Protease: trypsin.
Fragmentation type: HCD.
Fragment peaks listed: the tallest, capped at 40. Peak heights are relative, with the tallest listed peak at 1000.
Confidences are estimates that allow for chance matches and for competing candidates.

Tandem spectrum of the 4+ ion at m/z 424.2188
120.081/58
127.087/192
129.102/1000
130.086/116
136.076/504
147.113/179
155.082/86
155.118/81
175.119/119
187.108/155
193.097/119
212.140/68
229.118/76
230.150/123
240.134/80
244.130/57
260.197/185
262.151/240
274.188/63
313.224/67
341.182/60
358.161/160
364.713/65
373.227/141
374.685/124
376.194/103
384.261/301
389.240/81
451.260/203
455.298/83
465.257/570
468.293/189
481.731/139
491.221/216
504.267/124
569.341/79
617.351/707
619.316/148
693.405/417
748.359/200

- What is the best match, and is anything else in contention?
  KALAAGGYDVEKN[Deamidated]NSR (prob. 90%); KALAAGGYDVEKNN[Deamidated]SR (prob. 10%)

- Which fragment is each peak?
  [(136.076, "imm. Y"), (384.261, "b(4)"), (262.151, "y(2)"), (491.221, "y(4)"), (748.359, "y(6)"), (619.316, "y(5)"), (481.731, "y(8)^2+"), (374.685, "y(6)^2+"), (175.119, "y(1)"), (376.194, "y(3)"), (455.298, "b(5)"), (569.341, "b(7)"), (313.224, "b(3)")]

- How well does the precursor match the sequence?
  The m/z calculates to 424.2181, so the error is +1.8 ppm.

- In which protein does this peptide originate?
  Histone H1.5 (H1-5, P16401), residues 67 to 82.